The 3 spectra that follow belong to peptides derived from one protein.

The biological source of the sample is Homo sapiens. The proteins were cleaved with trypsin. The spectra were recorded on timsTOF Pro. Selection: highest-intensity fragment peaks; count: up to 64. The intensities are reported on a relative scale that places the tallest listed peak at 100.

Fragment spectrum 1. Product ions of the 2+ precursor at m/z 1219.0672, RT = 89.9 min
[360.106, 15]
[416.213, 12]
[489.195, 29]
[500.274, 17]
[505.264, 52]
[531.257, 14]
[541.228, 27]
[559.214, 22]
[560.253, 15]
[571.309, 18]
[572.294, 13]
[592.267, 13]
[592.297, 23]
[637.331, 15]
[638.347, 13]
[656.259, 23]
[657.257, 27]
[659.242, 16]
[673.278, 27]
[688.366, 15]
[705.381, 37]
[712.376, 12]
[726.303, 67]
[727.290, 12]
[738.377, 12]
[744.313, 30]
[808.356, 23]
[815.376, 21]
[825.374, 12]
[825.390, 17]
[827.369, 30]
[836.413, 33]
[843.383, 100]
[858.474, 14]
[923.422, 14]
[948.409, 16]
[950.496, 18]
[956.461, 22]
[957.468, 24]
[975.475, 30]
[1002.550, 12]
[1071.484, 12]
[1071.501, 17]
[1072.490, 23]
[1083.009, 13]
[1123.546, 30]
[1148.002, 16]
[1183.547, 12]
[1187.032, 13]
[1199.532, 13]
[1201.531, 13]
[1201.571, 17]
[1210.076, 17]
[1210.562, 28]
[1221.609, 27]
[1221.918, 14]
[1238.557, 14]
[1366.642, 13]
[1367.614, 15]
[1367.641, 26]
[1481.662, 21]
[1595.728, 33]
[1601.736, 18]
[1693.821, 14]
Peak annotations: 505.26 y5, 541.23 b6-H2O, 592.30 y6, 656.26 b7-NH3, 673.28 b7, 705.38 y7, 726.30 b8-H2O, 727.29 b8-NH3, 744.31 b8, 825.37 b9-H2O, 836.41 y8, 843.38 b9, 956.46 b10, 957.47 b10 13C, 975.48 y19(2+), 1071.50 b11, 1123.55 y10, 1199.53 b13, 1210.08 precursor-H2O(2+), 1210.56 precursor-NH3(2+), 1238.56 y11, 1366.64 y13, 1481.66 y14, 1601.74 b16, 1693.82 y16
Likeliest peptide: EGSDVANAVLDGADC[Propionamide]IMLSGETAK
Estimated confidence: 0.99

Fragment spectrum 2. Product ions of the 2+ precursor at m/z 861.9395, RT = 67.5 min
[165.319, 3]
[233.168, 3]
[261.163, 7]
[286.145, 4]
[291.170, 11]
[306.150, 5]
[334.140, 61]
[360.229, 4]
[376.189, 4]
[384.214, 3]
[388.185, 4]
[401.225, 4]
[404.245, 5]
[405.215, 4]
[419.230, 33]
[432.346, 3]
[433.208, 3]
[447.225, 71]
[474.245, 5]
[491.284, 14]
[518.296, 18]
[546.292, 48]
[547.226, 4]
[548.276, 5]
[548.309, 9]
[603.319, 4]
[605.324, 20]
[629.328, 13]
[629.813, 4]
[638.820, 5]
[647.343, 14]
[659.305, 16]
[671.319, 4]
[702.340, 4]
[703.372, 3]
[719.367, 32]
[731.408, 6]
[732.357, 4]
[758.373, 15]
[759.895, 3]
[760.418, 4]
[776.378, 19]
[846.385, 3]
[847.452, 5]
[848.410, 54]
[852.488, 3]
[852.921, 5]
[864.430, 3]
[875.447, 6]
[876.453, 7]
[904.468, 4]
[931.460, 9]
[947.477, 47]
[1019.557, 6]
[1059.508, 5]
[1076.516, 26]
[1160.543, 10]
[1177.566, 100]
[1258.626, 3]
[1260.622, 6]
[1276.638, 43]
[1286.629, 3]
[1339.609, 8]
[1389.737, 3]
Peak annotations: 291.17 y3, 306.15 a3, 334.14 b3, 360.23 FLV internal, 376.19 DFL internal, 404.25 y4, 419.23 a4, 447.23 b4, 474.25 y10(2+), 491.28 y5, 518.30 a5, 546.29 b5, 548.31 y6, 605.32 y7, 629.33 b6-H2O, 629.81 y13-H2O(2+), 638.82 y13(2+), 647.34 b6, 702.34 y8-NH3, 719.37 y8, 758.37 b7-H2O, 759.90 y15-H2O(2+), 776.38 b7, 847.45 a8, 848.41 y9, 852.92 precursor-H2O(2+), 875.45 b8, 947.48 y10, 1059.51 y11-NH3, 1076.52 y11, 1160.54 y12-NH3, 1177.57 y12, 1258.63 y13-H2O, 1276.64 y13, 1389.74 y14
Likeliest peptide: ADFLVTEVENGGSLGSK
Estimated confidence: 0.99

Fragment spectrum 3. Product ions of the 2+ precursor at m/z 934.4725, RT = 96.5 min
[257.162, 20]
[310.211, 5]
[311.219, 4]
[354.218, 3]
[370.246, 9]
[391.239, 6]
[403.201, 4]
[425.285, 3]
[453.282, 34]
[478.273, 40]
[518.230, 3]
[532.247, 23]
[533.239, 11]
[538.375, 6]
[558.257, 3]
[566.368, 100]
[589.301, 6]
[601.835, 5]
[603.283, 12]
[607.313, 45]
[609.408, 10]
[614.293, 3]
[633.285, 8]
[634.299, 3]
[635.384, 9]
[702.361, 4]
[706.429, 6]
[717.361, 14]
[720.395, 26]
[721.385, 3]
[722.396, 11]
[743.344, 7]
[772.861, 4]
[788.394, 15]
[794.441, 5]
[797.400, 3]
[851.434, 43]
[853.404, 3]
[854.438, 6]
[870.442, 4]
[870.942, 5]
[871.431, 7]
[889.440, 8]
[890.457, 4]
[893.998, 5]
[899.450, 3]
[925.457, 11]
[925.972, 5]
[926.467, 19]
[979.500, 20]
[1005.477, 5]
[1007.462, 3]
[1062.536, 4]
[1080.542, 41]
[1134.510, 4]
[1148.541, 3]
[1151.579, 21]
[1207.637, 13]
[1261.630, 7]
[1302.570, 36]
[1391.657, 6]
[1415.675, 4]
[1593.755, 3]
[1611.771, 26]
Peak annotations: 257.16 b3, 310.21 PVI internal, 354.22 b4, 391.24 y3, 425.29 a5, 453.28 b5, 478.27 y4, 532.25 PVIC[Trioxidation]A internal, 538.38 a6, 566.37 b6, 589.30 y5-H2O, 607.31 y5, 717.36 b7, 720.40 y6, 788.39 b8, 797.40 y14-H2O(2+), 851.43 y7, 870.44 y15(2+), 870.94 y15(2+) 13C, 871.43 b9-H2O, 889.44 b9, 925.46 precursor-H2O(2+), 925.97 precursor-NH3(2+), 979.50 y8, 1062.54 y9-H2O, 1080.54 y9, 1148.54 b11, 1151.58 y10, 1261.63 b12, 1302.57 y11, 1415.68 y12, 1593.76 y14-H2O, 1611.77 y14
Likeliest peptide: AGKPVIC[Trioxidation]ATQMLESMIK
Estimated confidence: 0.90

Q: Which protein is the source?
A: Pyruvate kinase PKM (PKM, P14618).

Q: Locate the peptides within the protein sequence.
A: ADFLVTEVENGGSLGSK (190-206), AGKPVICATQMLESMIK (320-336), EGSDVANAVLDGADCIMLSGETAK (344-367).

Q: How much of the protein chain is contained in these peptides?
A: 58 of the 531 residues, or 11%.